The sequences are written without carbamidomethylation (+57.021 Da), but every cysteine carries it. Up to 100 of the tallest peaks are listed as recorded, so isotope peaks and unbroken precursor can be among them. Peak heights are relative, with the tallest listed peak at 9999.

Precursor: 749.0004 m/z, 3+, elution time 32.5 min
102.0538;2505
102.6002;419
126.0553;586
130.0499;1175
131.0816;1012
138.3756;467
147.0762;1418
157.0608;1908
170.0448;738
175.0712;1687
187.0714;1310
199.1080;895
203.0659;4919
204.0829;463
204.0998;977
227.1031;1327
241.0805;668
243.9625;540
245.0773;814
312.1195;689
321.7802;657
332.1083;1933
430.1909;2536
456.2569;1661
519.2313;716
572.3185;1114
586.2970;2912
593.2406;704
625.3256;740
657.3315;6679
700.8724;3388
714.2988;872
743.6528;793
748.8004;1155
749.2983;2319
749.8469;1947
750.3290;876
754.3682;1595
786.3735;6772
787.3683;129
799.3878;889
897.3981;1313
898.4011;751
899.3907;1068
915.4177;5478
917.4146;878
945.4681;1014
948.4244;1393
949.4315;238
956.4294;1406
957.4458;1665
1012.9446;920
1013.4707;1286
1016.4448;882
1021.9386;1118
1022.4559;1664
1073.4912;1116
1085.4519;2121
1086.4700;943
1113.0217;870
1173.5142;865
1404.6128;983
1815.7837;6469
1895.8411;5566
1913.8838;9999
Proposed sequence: SDEPERIEESGTEEARPEGQ
ID confidence: 0.99
Next best: none in contention
Modified residues: none; Chemical formula: C89H141N27O41; Theoretical neutral mass: 2243.9778 Da; Error: +0.7 ppm; Cleavages seen: 12 of 19; Source protein: SWI/SNF complex subunit SMARCC2 (Smarcc2, Q6PDG5); Position in protein: 745-764; Organism: Mus musculus
Identified fragments: 1913.8838 = y17, 786.3735 = y7, 657.3315 = y6, 1815.7837 = b16, 1895.8411 = b17-NH3, 915.4177 = y8, 203.0659 = b2, 586.2970 = y5, 430.1909 = y4, 102.0538 = Imm-E, 332.1083 = b3, 175.0712 = a2, 957.4458 = y17++, 754.3682 = PERIEE internal, 147.0762 = y1, 956.4294 = b8, 948.4244 = b17-NH3++, 227.1031 = EP internal, 897.3981 = y8-H2O, 187.0714 = y2-NH3, 130.0499 = y1-NH3, 1073.4912 = y10, 899.3907 = b16-H2O++, 204.0998 = y2, 1012.9446 = b18-NH3++, 199.1080 = EP-CO internal, 714.2988 = b6, 245.0773 = DE internal, 898.4011 = y8-H2O M+1, 625.3256 = PERIE internal

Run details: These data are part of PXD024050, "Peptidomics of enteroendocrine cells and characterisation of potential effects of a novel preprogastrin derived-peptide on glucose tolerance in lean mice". Organism of origin: Mus musculus. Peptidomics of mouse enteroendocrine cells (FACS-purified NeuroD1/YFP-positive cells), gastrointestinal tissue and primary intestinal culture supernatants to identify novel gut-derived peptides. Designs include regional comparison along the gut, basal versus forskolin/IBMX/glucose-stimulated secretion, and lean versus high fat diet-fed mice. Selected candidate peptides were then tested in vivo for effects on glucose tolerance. No protease digestion was performed before the peptides were measured. The data come from Q Exactive.